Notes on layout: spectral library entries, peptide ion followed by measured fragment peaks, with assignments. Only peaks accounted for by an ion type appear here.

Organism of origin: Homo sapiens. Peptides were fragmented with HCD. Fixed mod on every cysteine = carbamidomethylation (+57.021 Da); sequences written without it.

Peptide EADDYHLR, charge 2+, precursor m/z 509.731
[110.071, 37] [immonium H]
[136.075, 30] [immonium Y]
[157.108, 2] [y1-H2O]
[158.092, 6] [y1-NH3]
[159.075, 1] [internal AD-CO]
[173.091, 27] [a2]
[175.118, 71] [y1]
[183.075, 26] [b2-H2O]
[187.071, 2] [internal AD]
[201.086, 5] [b2]
[203.065, 4] [internal DD-CO]
[223.154, 2] [internal HL-CO]
[231.060, 13] [internal DD]
[251.148, 9] [internal HL]
[270.191, 2] [y2-H2O]
[271.174, 9] [y2-NH3]
[273.132, 2] [internal YH-CO]
[286.153, 3] [y4-NH3(2+)]
[288.202, 90] [y2]
[294.665, 35] [y4(2+)]
[298.101, 15] [b3-H2O]
[301.128, 12] [internal YH]
[302.096, 2] [internal ADD]
[343.172, 4] [y5-H2O(2+)]
[352.177, 21] [y5(2+)]
[400.690, 1] [y6-H2O(2+)]
[408.234, 5] [y3-NH3]
[409.691, 18] [y6(2+)]
[413.130, 19] [b4-H2O]
[414.212, 5] [internal YHL]
[416.153, 5] [internal DYH]
[425.260, 100] [y3]
[445.210, 11] [y7(2+)]
[500.726, 29] [precursor-H2O(2+)]
[531.181, 6] [internal DDYH]
[571.300, 5] [y4-NH3]
[588.323, 74] [y4]
[703.349, 33] [y5]
[713.252, 12] [b6-H2O]
[818.374, 32] [y6]
[889.413, 5] [y7]
Est. probability: 99%

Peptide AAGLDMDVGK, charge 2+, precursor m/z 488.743
[115.087, 35] [a2]
[129.066, 1] [internal AG]
[129.103, 2] [y1-H2O]
[143.082, 40] [b2]
[143.118, 10] [internal GL-CO]
[147.113, 2] [y1]
[171.113, 6] [internal GL]
[186.124, 1] [y2-H2O]
[200.103, 21] [b3]
[204.135, 11] [y2]
[242.150, 2] [internal AGL]
[285.193, 17] [y3-H2O]
[286.141, 3] [internal GLD]
[303.203, 12] [y3]
[313.188, 6] [b4]
[357.177, 2] [internal AGLD]
[362.102, 3] [internal DMD]
[389.195, 4] [y7(2+)]
[417.706, 3] [y8(2+)]
[418.233, 6] [y4]
[428.214, 2] [b5]
[453.224, 10] [y9(2+)]
[479.738, 5] [precursor-H2O(2+)]
[549.271, 14] [y5]
[646.283, 1] [y6-H2O]
[664.298, 66] [y6]
[674.278, 1] [b7]
[777.383, 12] [y7]
[816.392, 1] [y8-H2O]
[834.404, 100] [y8]
[905.441, 9] [y9]
Est. probability: 99%

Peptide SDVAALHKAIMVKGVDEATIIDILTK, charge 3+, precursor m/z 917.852
[129.102, 34] [y1-H2O]
[130.086, 5] [y1-NH3]
[147.113, 9] [y1]
[248.161, 27] [y2]
[272.124, 24] [internal GVD]
[316.114, 25] [internal DEA]
[342.202, 4] [internal IID]
[361.245, 26] [y3]
[373.176, 7] [b4]
[401.166, 13] [internal GVDE]
[417.160, 5] [internal DEAT]
[426.195, 7] [b5-H2O]
[443.250, 6] [internal TIID]
[474.329, 26] [y4]
[589.356, 46] [y5]
[607.333, 7] [y11-H2O(2+)]
[685.382, 20] [y13-H2O(2+)]
[694.389, 7] [y13(2+)]
[702.440, 100] [y6]
[815.524, 46] [y7]
[969.590, 6] [y9-H2O]
[987.609, 36] [y9]
[1116.648, 10] [y10]
[1231.677, 17] [y11]
[1364.776, 21] [b13]
[1387.772, 45] [y13]
Est. probability: 99%

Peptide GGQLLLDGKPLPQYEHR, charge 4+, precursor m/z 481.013
[110.071, 19] [immonium H]
[115.050, 33] [b2]
[136.075, 72] [immonium Y]
[158.092, 11] [y1-NH3]
[175.119, 36] [y1]
[215.114, 6] [a3]
[243.108, 30] [b3]
[277.133, 8] [y6(3+)]
[294.167, 16] [y2-H2O]
[301.150, 17] [internal DGK]
[312.177, 30] [y2]
[414.234, 7] [internal LDGK]
[415.200, 32] [y6(2+)]
[441.218, 13] [y3]
[463.232, 27] [y7-NH3(2+)]
[520.264, 38] [y8(2+)]
[584.315, 8] [y9(2+)]
[604.282, 40] [y4]
[612.826, 13] [y10(2+)]
[670.339, 13] [y11(2+)]
[715.312, 7] [y5-NH3]
[726.883, 15] [y12(2+)]
[727.383, 23] [y12(2+) 13C]
[732.337, 12] [y5]
[774.419, 8] [y13-H2O(2+)]
[783.420, 6] [y13(2+)]
[812.361, 7] [y6-NH3]
[829.394, 77] [y6]
[1022.496, 8] [y8-NH3]
[1039.530, 100] [y8]
Est. probability: 99%

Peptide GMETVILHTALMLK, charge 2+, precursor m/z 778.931
[110.072, 10] [immonium H]
[129.103, 16] [y1-H2O]
[130.087, 11] [y1-NH3]
[147.113, 30] [y1]
[161.075, 35] [a2]
[173.129, 10] [internal TV-CO]
[189.070, 42] [b2]
[201.124, 14] [internal TV]
[213.088, 34] [internal ET-H2O]
[231.099, 9] [internal ET]
[239.115, 6] [internal HT]
[260.198, 14] [y2]
[261.091, 9] [internal ME]
[286.177, 8] [internal TAL]
[318.115, 7] [b3]
[391.239, 43] [y3]
[401.150, 54] [b4-H2O]
[419.162, 34] [b4]
[423.236, 12] [internal LHTA]
[500.217, 42] [b5-H2O]
[504.319, 9] [y4]
[518.229, 13] [b5]
[575.361, 27] [y5]
[613.304, 9] [b6-H2O]
[676.409, 46] [y6]
[795.459, 11] [y7-H2O]
[813.470, 100] [y7]
[926.554, 79] [y8]
[1039.635, 84] [y9]
[1138.696, 12] [y10]
[1166.628, 17] [b11]
[1239.756, 14] [y11]
Est. probability: 99%